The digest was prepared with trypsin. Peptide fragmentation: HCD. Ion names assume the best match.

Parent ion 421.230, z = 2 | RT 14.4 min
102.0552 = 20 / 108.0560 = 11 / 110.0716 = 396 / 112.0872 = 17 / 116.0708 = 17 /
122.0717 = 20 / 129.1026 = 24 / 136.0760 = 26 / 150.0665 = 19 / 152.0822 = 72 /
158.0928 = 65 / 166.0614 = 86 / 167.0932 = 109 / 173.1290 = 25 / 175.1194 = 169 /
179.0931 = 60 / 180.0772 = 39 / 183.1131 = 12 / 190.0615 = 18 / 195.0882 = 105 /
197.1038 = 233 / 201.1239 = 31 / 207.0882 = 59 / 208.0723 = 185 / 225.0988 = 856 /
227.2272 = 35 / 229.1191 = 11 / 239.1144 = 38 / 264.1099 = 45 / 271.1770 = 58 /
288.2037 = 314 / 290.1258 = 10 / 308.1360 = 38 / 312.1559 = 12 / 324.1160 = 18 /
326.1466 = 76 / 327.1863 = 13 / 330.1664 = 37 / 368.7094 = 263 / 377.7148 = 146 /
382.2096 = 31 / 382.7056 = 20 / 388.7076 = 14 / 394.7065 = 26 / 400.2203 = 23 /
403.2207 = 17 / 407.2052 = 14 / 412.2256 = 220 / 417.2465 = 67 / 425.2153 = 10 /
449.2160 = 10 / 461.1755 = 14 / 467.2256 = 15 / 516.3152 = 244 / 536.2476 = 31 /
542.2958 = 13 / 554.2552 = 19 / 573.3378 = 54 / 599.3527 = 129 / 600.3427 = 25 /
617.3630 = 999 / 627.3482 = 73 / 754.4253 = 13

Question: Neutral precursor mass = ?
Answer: Mass (neutral) 840.445 Da, computed as (m/z − 1.00728) × 2.

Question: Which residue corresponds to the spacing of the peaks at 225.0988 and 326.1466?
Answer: Gap 101.0478: threonine (T), residue mass 101.0477.

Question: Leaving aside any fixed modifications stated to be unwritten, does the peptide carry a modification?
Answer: The answer is no.

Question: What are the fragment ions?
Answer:
ion	m/z
y1	175.1194
y2	288.2037
y3	417.2465
y4	516.3152
y5	617.3630
y6	754.4253
y6^2	377.7148
b2	225.0988
b3	326.1466
b4	425.2153
b5	554.2552
y1-17	158.0928
y2-17	271.1770
y3-17	400.2203
y5-18	599.3527
y5-17	600.3427
y6-18^2	368.7094
b2-18	207.0882
b3-18	308.1360
b4-18	407.2052
b5-18	536.2476
a2	197.1038
p-18^2	412.2256
internal TV-28	173.1290
internal TV-18	183.1131
internal TV	201.1239
internal VE	229.1191
internal HT	239.1144
internal TVE-18	312.1559
internal TVE	330.1664
internal HTVE	467.2256
imm(E)	102.0552
imm(H)	110.0716
imm(R-17)	112.0872

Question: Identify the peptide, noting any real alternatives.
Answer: SHTVELR (99%)

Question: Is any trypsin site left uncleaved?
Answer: Zero missed sites.

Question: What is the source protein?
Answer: Vigilin (hdlbpa, A0A8M2BDG6), residues 730 to 736.

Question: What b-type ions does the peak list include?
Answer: b2, b3, b4 and b5.